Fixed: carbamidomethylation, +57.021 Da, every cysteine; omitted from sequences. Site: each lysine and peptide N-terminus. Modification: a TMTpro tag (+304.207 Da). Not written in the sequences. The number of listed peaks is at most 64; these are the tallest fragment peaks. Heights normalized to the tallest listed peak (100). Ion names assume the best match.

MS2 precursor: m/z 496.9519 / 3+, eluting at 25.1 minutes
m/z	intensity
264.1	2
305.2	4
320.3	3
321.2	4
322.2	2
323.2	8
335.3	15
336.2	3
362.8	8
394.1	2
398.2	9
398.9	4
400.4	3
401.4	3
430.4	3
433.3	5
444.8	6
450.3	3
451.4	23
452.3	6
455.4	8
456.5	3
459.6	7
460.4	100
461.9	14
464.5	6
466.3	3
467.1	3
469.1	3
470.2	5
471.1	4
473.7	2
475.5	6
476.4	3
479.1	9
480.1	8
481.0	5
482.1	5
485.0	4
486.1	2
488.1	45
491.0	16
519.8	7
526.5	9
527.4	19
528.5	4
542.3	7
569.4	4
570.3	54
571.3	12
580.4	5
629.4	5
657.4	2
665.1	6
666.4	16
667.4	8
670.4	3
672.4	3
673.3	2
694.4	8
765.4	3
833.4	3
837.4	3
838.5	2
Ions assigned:
460.4  y6^2
570.3  b2
451.4  y1
491.0  p-H2O^3
571.3  b2+i
398.2  b5^2
694.4  y3
452.3  y1+i
580.4  y2
765.4  y4
Interpretation: QHPGANEK
Reliability: 99%
Modified residues: only the fixed ones
Elemental formula: C52[13C]14H107N15[15N]4O19
Theoretical neutral mass: 1487.8342 Da
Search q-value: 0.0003
Organism: Homo sapiens
Neutral mass: 1487.834 Da
Residues the ladder does not order: Q1-H2, P3-G4

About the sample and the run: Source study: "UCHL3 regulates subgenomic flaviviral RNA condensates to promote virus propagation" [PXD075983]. organism=Homo sapiens. Conditions of this sample: strain: HEK293; material: streptavidin pulldown of cell lysate; extract: biotinylated proteins (BASU proximity labelling, streptavidin enrichment); mixed conditions: ZIKV sfRNA-BoxB or control RNA motif, Zika virus or mock infection. The proteins had been digested by trypsin. MS2 spectra: CID, acquired on Q Exactive HF. Low-resolution MS/MS; allow 0.5 m/z on fragment masses.